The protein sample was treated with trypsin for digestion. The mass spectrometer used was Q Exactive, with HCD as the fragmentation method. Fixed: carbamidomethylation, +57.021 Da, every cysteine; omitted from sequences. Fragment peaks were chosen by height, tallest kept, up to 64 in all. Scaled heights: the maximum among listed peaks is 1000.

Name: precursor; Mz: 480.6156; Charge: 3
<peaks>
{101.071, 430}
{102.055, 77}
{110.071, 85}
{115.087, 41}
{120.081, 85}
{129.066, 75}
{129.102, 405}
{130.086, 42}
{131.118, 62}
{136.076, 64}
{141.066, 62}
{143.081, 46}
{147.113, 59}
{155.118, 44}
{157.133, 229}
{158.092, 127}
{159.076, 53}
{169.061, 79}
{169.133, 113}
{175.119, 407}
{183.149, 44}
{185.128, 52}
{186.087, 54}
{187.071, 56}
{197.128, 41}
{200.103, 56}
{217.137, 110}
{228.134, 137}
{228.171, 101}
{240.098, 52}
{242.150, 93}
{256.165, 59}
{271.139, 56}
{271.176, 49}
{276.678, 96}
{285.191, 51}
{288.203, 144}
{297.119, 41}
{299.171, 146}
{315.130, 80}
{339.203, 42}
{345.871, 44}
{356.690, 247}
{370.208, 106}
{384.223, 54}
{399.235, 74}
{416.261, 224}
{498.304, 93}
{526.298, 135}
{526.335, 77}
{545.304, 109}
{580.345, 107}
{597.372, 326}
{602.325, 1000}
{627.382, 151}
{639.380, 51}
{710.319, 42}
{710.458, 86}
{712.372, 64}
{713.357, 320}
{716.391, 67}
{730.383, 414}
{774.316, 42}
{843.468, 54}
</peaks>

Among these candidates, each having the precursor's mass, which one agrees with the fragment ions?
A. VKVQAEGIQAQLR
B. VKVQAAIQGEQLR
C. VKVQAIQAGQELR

VKVQAAIQGEQLR, candidate B.

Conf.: 0.98
Fragment matches:
175.12  y1
288.20  y2
416.26  y3
545.30  y4
602.33  y5
730.38  y6
843.47  y7
228.17  b2
526.34  b5
597.37  b6
710.46  b7
158.09  y1-NH3
271.18  y2-NH3
399.24  y3-NH3
712.37  y6-H2O
713.36  y6-NH3
356.69  y6-H2O++
155.12  b3-H2O++
580.35  b6-NH3
115.09  int(AA-CO)
143.08  int(AA)
157.13  int(AI-CO)
159.08  int(GE-CO)
169.06  int(GE-H2O)
185.13  int(AI)
186.09  int(QG)
187.07  int(GE)
200.10  int(QA)
228.13  int(VQ)
242.15  int(IQ)
256.17  int(AAI)
271.14  int(QAA)
297.12  int(QGE-H2O)
299.17  int(VQA)
315.13  int(QGE)
370.21  int(VQAA)
384.22  int(QAAI)
101.07  imm(Q)
102.06  imm(E)